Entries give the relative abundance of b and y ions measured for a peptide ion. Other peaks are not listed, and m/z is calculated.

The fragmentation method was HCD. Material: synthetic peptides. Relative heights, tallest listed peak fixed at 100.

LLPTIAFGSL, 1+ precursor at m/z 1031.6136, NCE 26
227.175;3 "b_2"
276.155;2 "y_3"
423.224;5 "y_4"
425.276;15 "b_4"
494.261;9 "y_5"
538.360;16 "b_5"
607.345;8 "y_6"
609.397;40 "b_6"
756.465;23 "b_7"
805.445;100 "y_8"
813.487;11 "b_8"
900.519;12 "b_9"
918.529;3 "y_9"

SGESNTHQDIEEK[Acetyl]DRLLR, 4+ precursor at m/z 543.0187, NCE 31
145.061;28 "b_2"
175.119;17 "y_1"
421.764;5 "y_6 2+"
486.285;29 "y_7 2+"
531.950;14 "y_12 3+"
550.807;22 "y_8 2+"
565.632;19 "y_13 3+"
603.646;16 "y_14 3+"
607.349;21 "y_9 2+"
632.657;100 "y_15 3+"
664.862;21 "y_10 2+"
675.671;41 "y_16 3+"
694.679;75 "y_17 3+"
728.891;44 "y_11 2+"
797.421;23 "y_12 2+"
847.945;5 "y_13 2+"
948.482;6 "y_15 2+"

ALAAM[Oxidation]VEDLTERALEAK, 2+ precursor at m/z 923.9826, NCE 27
147.113;42 "y_1"
185.128;29 "b_2"
218.150;97 "y_2"
256.166;42 "b_3"
327.203;29 "b_4"
347.193;35 "y_3"
460.277;10 "y_4"
474.238;32 "b_5"
531.314;13 "y_5"
573.307;32 "b_6"
658.829;23 "b_12 2+"
687.415;23 "y_6"
694.348;35 "b_13 2+"
702.349;16 "b_7"
750.890;6 "b_14 2+"
760.885;26 "y_13 2+"
796.403;65 "y_14 2+"
815.411;35 "b_15 2+"
816.457;13 "y_7"
817.376;39 "b_8"
831.922;100 "y_15 2+"
850.930;16 "b_16 2+"
888.464;13 "y_16 2+"
917.505;35 "y_8"
930.460;13 "b_9"
1030.589;71 "y_9"
1145.616;35 "y_10"
1274.659;71 "y_11"
1316.651;10 "b_12"
1373.727;48 "y_12"
1387.689;10 "b_13"
1500.773;19 "b_14"
1520.762;19 "y_13"
1591.800;10 "y_14"
1629.815;45 "b_15"
1700.852;16 "b_16"

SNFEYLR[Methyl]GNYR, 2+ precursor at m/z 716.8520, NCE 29
175.119;71 "y_1"
202.082;96 "b_2"
338.182;8 "y_2"
349.151;36 "b_3"
478.193;30 "b_4"
478.259;100 "y_7 2+"
509.247;84 "y_4"
616.315;16 "y_9 2+"
641.257;17 "b_5"
673.336;7 "y_10 2+"
754.341;7 "b_6"
924.457;41 "b_7"
1258.585;39 "b_10"

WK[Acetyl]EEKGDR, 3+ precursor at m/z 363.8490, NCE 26
159.092;25 "W immonium"
175.119;18 "y_1"
238.135;3 "y_4 2+"
290.146;2 "y_2"
302.656;3 "y_5 2+"
347.167;33 "y_3"
357.192;3 "b_2"
367.177;3 "y_6 2+"
452.230;100 "y_7 2+"
475.262;8 "y_4"
486.235;3 "b_3"
604.305;11 "y_5"
733.348;7 "y_6"